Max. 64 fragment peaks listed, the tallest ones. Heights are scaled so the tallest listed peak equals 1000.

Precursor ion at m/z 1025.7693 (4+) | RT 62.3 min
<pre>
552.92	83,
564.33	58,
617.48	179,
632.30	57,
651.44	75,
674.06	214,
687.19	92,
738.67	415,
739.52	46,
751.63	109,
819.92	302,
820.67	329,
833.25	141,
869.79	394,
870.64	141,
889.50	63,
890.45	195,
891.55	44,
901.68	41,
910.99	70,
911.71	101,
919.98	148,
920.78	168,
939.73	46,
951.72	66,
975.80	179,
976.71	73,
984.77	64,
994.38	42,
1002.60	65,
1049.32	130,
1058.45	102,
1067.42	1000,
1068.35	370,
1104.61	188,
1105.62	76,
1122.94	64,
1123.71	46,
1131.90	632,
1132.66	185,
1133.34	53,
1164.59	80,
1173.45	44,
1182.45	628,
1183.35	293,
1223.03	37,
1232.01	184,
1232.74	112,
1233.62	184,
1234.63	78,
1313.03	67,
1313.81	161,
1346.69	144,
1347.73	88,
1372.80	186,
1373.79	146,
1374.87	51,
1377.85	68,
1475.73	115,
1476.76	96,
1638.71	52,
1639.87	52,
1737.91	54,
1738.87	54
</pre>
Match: [iTRAQ8plex]-GSDSPAADVEIEYVTEEPEIYEPNFIFFK[iTRAQ8plex]R [almost certain, 99%]
PTMs: an iTRAQ 8-plex tag on the N-terminus and an iTRAQ 8-plex tag on K29 | Chemical formula: C174[13C]14H279N41[15N]2O59 | Monoisotopic mass: 4099.0564 Da | Mass error: -2.0 ppm | Cleavages seen: 17 of 29 | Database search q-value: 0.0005 | From protein: Splicing factor 3b, subunit 2 (Predicted), isoform CRA_a (Sf3b2, A6HZ38) | Protein positions: 342-371 | Observed mass: 4099.048 Da | Residues the ladder does not order: G1-D3, P5-A7, D8-V9, P18-E19, P23-I26, F27-R30
Matched peaks: y15++ at 1131.90, y16++ at 1182.45, b12++ at 738.67, b13++ at 819.92, b11++ at 674.06, b7 at 890.45, b9 at 1104.61, y8 at 1372.80, y17++ at 1232.01, b10 at 1233.62, b10++ at 617.48, b15++ at 919.98, y8 isotope at 1373.79, b11 at 1346.69, y10++ at 833.25, b17++ at 1049.32, b12 at 1475.73, y9++ at 751.63, b12 isotope at 1476.76, y8++ at 687.19, b11 isotope at 1347.73, b9++ at 552.92, b10 isotope at 1234.63, b9 isotope at 1105.62, b4 at 651.44, b15-H2O++ at 910.99, y19++ at 1377.85, y13++ at 1002.60, b16++ at 984.77, y11++ at 889.50, b3 at 564.33, b14 at 1737.91, b14 isotope at 1738.87, b13 isotope at 1639.87, b13 at 1638.71, b7 isotope at 891.55, y4 at 901.68

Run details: In terms of species, the sample is from Rattus rattus. The sample: material: INS-1E insulinoma cells; strain: INS-1E. Protease used: trypsin. Note that the data were acquired on LTQ Orbitrap Velos with CID fragmentation. Fragments were measured at unit resolution, so match them within 0.5 m/z.